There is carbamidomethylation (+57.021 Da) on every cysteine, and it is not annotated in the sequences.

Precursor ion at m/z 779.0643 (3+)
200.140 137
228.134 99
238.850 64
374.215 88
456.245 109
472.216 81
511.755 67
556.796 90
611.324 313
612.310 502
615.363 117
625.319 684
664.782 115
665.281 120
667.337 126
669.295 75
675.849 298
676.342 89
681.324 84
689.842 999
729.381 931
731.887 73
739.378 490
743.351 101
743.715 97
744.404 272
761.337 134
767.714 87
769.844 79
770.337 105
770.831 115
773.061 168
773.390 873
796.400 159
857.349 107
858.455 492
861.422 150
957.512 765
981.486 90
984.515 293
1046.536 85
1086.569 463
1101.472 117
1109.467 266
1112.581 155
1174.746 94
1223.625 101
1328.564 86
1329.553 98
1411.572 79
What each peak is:
- y3 +QAR, 374.215
- y5 +QL, 615.363
- y6 +E, 744.404
- y7 +N, 858.455
- y8 +V, 957.512
- y9 +E, 1086.569
- y10 +H, 1223.625
- y10++, 612.310
- y11++ +Q, 676.342
- b2 +KA, 200.140
- b8, 984.515
- b9 +Q, 1112.581
- b9++, 556.796
- b10++ +H, 625.319
- b11++ +E, 689.842
- b12++ +V, 739.378
- b13++ +N, 796.400
- b16++ +EQL, 981.486
- y11-H2O++, 667.337
- b11-NH3++, 681.324
- precursor-H2O+++, 773.061
- precursor-NH3+++, 773.390
Matches: {"KAQRELEEQHEVNEQLQAR": "near certain"}
PTMs: none; Chemical formula: C96H159N33O35; Monoisotopic mass: 2334.1676 Da; Precursor error: +1.5 ppm; Bonds covered: 9 of 18; Taxon: Mus musculus; Measured neutral mass: 2334.171 Da; Stretches of unproven order: K1-A2, Q3-E8, Q15-L16, Q17-R19

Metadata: Taxon: Mus musculus. Sample conditions: material: primary hepatocytes; genotype: liver-specific Cluh knockout. The protease here was trypsin. Acquired on Q Exactive with HCD.